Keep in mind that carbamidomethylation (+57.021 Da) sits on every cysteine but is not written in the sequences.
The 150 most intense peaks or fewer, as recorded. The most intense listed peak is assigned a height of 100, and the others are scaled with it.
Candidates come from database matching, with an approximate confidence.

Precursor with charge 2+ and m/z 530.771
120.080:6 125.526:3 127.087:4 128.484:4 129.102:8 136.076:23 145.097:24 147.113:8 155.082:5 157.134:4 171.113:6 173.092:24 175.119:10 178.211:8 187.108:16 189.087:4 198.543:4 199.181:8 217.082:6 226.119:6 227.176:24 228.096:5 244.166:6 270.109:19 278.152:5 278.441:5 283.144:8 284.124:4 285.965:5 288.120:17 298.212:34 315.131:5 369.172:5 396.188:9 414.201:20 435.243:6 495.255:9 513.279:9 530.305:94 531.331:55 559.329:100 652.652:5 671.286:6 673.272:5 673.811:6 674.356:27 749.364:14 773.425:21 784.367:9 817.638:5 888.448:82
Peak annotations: 147.113 y(1) +K, 278.152 y(2) +M, 559.329 y(5) +PAL, 674.356 y(6) +D, 773.425 y(7) +V, 888.448 y(8) +D, 495.255 y(9)^2 +T, 173.092 b(2) +AT, 288.120 b(3) +D, 129.102 y(1)-H2O, 155.082 b(2)-H2O, 270.109 b(3)-H2O, 145.097 a(2), 189.087 internal TD-CO, 217.082 internal TD, 284.124 internal DPA
ID: ATDVDPALMK
ID confidence: 99%
Chemical formula: C45H77N11O16S
Calculated monoisotopic mass: 1059.5270 Da
Matched intensity: 45%
Bond coverage: 7 of 9
Protein's organism: Trichoplusia ni
Neutral mass: 1059.527 Da

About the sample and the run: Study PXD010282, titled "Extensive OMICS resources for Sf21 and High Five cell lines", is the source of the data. Species in the dataset: Spodoptera frugiperda and Trichoplusia ni. Experimental condition: strain: High Five; material: cells; extract: tryptic peptides, high pH reversed-phase prefractionated; method: MaxQuant Andromeda peak list, HCD FTMS. The protease used was trypsin. Charge deconvolution was applied to those fragments whose charge was readable.